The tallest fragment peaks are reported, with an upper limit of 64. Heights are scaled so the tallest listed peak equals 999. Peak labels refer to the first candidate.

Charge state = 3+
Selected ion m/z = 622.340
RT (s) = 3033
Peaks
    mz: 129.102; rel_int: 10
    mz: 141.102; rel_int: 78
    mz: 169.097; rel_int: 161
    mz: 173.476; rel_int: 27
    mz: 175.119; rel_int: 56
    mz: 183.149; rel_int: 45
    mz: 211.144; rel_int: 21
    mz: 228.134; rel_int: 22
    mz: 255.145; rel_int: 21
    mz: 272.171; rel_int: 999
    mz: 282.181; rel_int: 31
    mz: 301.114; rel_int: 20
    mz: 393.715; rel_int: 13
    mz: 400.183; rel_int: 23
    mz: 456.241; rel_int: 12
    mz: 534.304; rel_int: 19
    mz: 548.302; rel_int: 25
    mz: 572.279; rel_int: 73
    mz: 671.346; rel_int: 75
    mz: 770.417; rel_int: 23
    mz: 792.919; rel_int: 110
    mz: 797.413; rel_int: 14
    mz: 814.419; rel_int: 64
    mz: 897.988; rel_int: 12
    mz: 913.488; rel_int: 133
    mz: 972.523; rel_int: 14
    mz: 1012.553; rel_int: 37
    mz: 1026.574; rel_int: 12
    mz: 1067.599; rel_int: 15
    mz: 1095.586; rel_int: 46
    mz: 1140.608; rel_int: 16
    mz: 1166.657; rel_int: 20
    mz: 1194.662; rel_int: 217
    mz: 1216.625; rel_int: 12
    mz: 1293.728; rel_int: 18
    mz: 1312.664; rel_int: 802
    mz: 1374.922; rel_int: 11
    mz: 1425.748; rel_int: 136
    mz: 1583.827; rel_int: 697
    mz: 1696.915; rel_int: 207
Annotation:
y_1	175.119
y_2	272.171
y_5	572.279
y_6	671.346
y_7	770.417
y_14	1583.827
y_15	1696.915
b_2	169.097
b_3	282.181
b_10	1095.586
b_10++	548.302
b_11	1194.662
b_12	1293.728
y_2-NH3	255.145
y_9-H2O	1012.553
a_2	141.102
a_10	1067.599
internal PL-CO	183.149
internal PL	211.144
internal VQ	228.134
internal QGD	301.114
internal VQGD	400.183
Proposed sequence: APLPQDRGFLVVQGDPR (fairly confident)
Mods: none
Chemical formula: C83H133N25O24
Calculated mass: 1863.9955 Da
Intensity explained: 67%
Bonds covered: 7 of 16
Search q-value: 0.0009
Protein: Sortilin-related receptor (SORL1, Q92673)
Position in protein: 40-56
Taxon: Homo sapiens

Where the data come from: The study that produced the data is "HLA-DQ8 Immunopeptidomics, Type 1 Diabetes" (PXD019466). In terms of species, the sample is from Homo sapiens. Cells lysed, HLA-DQ purified with anti-DQ antibody (SPV-L3), peptides eluted with acetic acid, RP-HPLC fractionated, concatenated fractions analysed by nanoLC on Orbitrap Fusion, data-dependent acquisition. Recorded for this sample: material: B lymphoblastoid cells (EBV-transformed), HLA-DQ8 immunopurified peptides; extract: anti-HLA-DQ immunoaffinity, acid elution. The peptides were measured without protease digestion. Instrument of acquisition: Orbitrap Fusion.